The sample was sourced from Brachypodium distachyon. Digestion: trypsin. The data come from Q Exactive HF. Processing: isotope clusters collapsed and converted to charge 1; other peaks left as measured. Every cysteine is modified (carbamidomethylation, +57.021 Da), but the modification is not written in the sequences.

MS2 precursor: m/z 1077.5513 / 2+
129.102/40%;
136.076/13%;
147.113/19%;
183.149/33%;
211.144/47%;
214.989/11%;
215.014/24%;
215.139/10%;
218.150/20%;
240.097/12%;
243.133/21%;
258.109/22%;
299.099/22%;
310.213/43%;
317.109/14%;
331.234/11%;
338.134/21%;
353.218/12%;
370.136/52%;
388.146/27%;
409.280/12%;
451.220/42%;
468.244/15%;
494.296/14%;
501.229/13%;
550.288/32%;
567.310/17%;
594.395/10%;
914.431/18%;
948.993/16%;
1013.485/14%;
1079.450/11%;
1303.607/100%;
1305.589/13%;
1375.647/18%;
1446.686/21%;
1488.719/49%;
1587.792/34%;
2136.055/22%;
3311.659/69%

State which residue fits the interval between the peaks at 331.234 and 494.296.
That is a gap of 163.062, so it matches tyrosine (Y) (residue mass 163.063).

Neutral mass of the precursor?
Subtract 1.00728 from the m/z and multiply the result by 2: 2153.088 Da.

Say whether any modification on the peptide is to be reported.
None.

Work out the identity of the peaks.
y1 +K: 147.11
y2 +A: 218.15
y3 +L: 331.23
y4 +Y: 494.30
y11: 1303.61
y13 +GK: 1488.72
y14 +V: 1587.79
y17^2 +PLV: 948.99
b2 +QE: 258.11
b4 +PL: 468.24
b5 +V: 567.31
y1-H2O: 129.10
b2-H2O: 240.10
b3-NH3: 338.13
b4-NH3: 451.22
b5-NH3: 550.29
internal PL-CO: 183.15
internal PL: 211.14
internal PLV: 310.21
internal PLVV: 409.28
internal PLVVGK: 594.40
immonium Y: 136.08

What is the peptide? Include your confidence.
QEPLVVGKPSTFMMDYLAK
Confidence in the match: secure, 99%

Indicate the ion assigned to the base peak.
That's y11 at m/z 1303.607, in other words the last 11 residues (PSTFMMDYLAK), charge 1+.

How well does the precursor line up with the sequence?
The deviation from the calculated m/z of 1077.5523 is -0.9 ppm.